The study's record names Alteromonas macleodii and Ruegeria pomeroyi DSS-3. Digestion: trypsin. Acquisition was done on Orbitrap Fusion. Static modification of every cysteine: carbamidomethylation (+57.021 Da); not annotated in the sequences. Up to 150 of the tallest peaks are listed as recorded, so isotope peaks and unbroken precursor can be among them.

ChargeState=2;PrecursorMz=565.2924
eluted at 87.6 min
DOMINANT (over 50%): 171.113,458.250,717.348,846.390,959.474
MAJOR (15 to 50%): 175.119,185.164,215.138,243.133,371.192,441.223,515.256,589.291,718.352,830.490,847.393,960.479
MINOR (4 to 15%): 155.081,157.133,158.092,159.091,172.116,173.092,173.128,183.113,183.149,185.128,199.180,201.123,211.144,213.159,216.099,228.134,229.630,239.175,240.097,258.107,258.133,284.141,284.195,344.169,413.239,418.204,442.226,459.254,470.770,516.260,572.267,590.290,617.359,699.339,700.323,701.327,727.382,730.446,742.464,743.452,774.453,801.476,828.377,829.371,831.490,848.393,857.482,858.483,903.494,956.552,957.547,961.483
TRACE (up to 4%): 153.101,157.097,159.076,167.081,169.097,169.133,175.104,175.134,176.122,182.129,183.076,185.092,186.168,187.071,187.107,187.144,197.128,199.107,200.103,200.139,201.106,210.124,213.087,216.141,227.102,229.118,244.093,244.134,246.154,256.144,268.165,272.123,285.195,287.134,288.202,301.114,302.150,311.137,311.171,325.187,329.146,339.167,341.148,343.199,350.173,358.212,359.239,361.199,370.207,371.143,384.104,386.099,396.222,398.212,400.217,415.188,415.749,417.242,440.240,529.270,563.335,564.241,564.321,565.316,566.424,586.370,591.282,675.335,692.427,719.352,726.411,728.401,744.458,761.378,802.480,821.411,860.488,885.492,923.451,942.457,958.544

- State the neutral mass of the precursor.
  Multiplying (m/z − 1.00728) by 2 gives a neutral mass of 1128.570 Da.

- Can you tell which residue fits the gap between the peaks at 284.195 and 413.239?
  Gap of 129.044 observed, consistent with residue mass 129.043 for glutamate (E).

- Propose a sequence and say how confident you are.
  AVIEQMPWR, 99%

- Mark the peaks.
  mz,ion
153.101,b2-H2O
158.092,y1-NH3
159.091,Imm-W
171.113,b2
172.116,b2 isotope
175.119,y1
176.122,y1 isotope
185.164,internal VI-CO
186.168,internal VI-CO isotope
213.159,internal VI
215.138,internal IE-CO
216.141,internal IE-CO isotope
240.097,internal EQ-H2O
243.133,internal IE
244.134,internal IE isotope
256.144,internal PW-CO
258.107,internal EQ
284.141,internal PW
284.195,b3
344.169,y2-NH3
361.199,y2
371.192,internal IEQ
413.239,b4
415.188,y6-NH3^2
440.240,y3-H2O
441.223,y3-NH3
458.250,y3
459.254,y3 isotope
572.267,y4-NH3
589.291,y4
590.290,y4 isotope
700.323,y5-NH3
701.327,y5-NH3 isotope
717.348,y5
718.352,y5 isotope
719.352,y5 2nd isotope
828.377,y6-H2O
846.390,y6
847.393,y6 isotope
848.393,y6 2nd isotope
942.457,y7-NH3
959.474,y7
960.479,y7 isotope
961.483,y7 2nd isotope
Likely interfering peptide: AVVDGVNIAIR [z=2] - y2 288.202, y3 359.239, b5 442.226, y5 586.370, y8 857.482, y9 956.552